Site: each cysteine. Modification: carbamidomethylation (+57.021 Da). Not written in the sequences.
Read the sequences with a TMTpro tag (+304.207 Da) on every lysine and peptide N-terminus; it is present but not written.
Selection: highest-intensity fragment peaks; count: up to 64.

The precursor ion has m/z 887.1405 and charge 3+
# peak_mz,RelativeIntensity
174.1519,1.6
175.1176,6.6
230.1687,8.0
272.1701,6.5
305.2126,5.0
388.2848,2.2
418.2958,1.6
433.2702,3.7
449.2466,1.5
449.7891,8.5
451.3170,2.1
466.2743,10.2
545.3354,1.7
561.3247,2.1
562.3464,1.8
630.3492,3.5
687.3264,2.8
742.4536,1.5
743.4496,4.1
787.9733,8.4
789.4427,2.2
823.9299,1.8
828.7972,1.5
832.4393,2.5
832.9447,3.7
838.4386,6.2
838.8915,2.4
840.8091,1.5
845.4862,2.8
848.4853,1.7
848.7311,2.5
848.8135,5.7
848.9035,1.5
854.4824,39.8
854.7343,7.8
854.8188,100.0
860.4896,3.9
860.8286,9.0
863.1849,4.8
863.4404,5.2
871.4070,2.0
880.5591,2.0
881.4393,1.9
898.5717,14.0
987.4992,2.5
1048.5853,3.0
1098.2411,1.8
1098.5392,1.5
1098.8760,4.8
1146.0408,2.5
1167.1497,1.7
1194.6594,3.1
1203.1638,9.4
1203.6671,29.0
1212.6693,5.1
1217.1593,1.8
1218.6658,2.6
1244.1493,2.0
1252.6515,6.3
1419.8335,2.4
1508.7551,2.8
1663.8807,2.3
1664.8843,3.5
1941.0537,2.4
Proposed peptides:
#1 QQS[Phospho]IEDKEDKPPPR - almost certain
Chemical formula: C94[13C]21H191N24[15N]6O38P
Monoisotopic mass: 2658.4200 Da
Explained intensity: 57%
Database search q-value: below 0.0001
Protein: Protein PRRC2B (PRRC2B, Q5JSZ5)
Protein positions: 478-491
Organism: Homo sapiens
Ions assigned:
175.1176 y1
272.1701 y2
305.2126 cleaved tag
433.2702 b1
449.2466 y4-NH3
449.7891 y5++
466.2743 y4
561.3247 b2
630.3492 b3-H3PO4
787.9733 y8++
832.4393 b9-H3PO4++
832.9447 b9-H3PO4++ M+1
845.4862 y9++
854.4824 precursor-H3PO4+++
854.8188 precursor-H3PO4+++ M+1
898.5717 y5
987.4992 b6-H3PO4
1048.5853 b10-H3PO4++
1663.8807 b9-H3PO4
1664.8843 b9-H3PO4 M+1

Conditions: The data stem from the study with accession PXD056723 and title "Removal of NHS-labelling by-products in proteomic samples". The study covers Homo sapiens and Bos taurus. Sample conditions: strain: Expi293; material: cell line tryptic peptides; treatment: pooled quench conditions; extract: phosphopeptide enriched (Zr IMAC); pooled channels: Tris, hydroxylamine, methylamine quench. Digestion was done with trypsin. Precursors were fragmented using HCD; instrument: Orbitrap Ascend.